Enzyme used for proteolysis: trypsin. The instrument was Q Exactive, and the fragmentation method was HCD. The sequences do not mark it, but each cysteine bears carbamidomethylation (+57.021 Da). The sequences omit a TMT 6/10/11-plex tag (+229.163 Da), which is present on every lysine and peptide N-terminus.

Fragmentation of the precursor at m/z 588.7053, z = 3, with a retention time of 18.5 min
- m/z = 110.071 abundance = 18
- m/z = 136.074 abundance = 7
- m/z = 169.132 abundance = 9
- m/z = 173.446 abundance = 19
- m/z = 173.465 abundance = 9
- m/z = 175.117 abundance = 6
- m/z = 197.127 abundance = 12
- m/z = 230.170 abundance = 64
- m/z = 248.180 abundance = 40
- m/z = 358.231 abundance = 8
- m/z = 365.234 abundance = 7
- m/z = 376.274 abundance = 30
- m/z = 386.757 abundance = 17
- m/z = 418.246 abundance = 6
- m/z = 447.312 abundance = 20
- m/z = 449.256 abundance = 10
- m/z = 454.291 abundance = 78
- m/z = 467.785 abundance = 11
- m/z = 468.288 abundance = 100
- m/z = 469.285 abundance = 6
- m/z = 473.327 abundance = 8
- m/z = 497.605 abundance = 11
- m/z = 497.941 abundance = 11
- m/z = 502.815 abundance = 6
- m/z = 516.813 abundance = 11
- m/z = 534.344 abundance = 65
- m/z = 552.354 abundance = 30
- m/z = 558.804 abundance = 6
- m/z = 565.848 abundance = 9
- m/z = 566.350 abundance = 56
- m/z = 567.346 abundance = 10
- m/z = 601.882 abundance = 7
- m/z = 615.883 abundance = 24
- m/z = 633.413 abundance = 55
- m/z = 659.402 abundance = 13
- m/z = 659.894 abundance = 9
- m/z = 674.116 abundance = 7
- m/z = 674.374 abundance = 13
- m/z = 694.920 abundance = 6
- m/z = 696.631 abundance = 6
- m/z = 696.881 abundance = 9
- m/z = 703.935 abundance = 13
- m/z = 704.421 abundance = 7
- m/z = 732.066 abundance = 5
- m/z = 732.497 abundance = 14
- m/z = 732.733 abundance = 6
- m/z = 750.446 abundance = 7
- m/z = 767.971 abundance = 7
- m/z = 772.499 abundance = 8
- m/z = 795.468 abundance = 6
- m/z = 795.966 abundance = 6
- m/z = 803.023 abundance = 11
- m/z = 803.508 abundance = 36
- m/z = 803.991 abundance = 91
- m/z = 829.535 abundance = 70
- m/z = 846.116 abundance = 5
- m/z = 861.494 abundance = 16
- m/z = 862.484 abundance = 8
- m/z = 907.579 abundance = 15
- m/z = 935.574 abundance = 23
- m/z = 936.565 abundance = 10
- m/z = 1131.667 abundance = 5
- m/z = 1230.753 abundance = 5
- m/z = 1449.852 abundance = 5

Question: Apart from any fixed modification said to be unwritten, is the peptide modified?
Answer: Modifications to report: none.

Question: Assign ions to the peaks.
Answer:
y1: 376.274
y2: 447.312
y3: 534.344
y4: 633.413
y6: 829.535
y9^2: 703.935
b1: 358.231
b3: 772.499
b3^2: 386.757
b4: 935.574
b4^2: 468.288
b5^2: 516.813
b6^2: 566.350
b7: 1230.753
b7^2: 615.883
b8^2: 659.402
b9^2: 694.920
a4: 907.579
int PV-CO: 169.132
int PV: 197.127
imm(Y): 136.074
intact tag: 230.170

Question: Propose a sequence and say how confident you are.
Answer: QKGYPVVSAK
How sure: high, 99%

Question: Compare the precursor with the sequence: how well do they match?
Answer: The calculated m/z comes out at 588.7044, for an error of +1.5 ppm.

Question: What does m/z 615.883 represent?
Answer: The peak at m/z 615.883 is b7^2: the first 7 residues (QKGYPVV), charge 2+.

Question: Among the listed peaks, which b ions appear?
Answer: b1, b3, b4, b5, b6, b7, b8 and b9.